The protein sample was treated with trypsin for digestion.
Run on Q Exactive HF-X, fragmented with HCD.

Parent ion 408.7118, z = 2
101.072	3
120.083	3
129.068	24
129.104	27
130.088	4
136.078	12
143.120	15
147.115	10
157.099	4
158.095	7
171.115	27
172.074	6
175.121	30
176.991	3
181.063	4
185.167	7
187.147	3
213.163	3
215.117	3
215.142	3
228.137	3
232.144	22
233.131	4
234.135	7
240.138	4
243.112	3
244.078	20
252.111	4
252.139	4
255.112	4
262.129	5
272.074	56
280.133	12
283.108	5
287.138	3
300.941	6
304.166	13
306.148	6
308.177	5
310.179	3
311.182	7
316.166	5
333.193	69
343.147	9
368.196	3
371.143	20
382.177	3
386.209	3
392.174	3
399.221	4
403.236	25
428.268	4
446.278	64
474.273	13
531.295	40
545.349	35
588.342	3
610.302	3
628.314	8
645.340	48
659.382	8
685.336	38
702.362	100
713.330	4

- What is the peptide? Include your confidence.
  (pyro)-QC(cam)VITGR
Chance of being right: 99%

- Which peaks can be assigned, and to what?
  333.193 y3, 446.278 y4, 272.074 b2, 545.349 y5, 175.121 y1, 232.144 y2, 371.143 b3, 244.078 a2, 343.147 a3, 158.095 y1-NH3, 316.166 y3-NH3, 428.268 y4-H2O, 101.072 immonium Q, 215.117 y2-NH3

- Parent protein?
  Large ribosomal subunit protein bL28 (rpmB, A0A1D2KXN7, Brochothrix thermosphacta), residues 4 to 10.